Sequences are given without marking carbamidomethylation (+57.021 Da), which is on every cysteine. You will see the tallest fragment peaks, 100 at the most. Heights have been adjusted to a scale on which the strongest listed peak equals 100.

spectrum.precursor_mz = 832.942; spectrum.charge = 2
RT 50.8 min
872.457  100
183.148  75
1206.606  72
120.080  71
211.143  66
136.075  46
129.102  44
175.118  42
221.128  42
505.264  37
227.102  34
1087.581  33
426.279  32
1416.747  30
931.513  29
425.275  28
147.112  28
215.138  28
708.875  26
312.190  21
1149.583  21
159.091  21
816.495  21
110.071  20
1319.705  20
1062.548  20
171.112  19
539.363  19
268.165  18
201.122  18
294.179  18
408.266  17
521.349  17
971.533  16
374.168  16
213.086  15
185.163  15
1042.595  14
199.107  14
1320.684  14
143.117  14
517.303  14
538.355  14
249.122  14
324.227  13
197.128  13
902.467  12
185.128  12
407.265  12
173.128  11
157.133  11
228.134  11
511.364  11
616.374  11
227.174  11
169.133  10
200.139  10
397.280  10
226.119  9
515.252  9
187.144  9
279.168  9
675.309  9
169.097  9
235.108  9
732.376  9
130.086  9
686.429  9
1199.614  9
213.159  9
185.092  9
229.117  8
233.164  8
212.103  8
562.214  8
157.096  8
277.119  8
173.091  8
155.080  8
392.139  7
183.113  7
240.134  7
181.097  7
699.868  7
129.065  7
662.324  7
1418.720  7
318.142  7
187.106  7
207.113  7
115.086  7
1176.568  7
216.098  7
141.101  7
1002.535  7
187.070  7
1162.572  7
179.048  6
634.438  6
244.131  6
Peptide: TFPLGSMDSLVTQIR
Chance of being right: 90%
Modified residues: none
Cleavages seen: 10 of 14
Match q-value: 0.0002
Order not shown by the fragments: T1-F2, S9-L10, T12-I14
Matched peaks: y1 at 175.118; y4 at 517.303; y5 at 616.374; y7 at 816.495; y8 at 931.513; y9 at 1062.548; y10 at 1149.583; y11 at 1206.606; y12 at 1319.705; y13 at 1416.747; y13^2+ at 708.875; b2 at 249.122; y13-H2O^2+ at 699.868; a2 at 221.128; int(PLG) at 268.165; immonium F at 120.080

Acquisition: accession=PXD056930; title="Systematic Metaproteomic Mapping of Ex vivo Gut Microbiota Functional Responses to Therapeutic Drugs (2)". Conditions of this sample: organism: human gut metagenome; material: feces (ex vivo cultured gut microbiota). Digestion enzyme: trypsin. Recorded with HCD fragmentation (instrument: Orbitrap Exploris 480).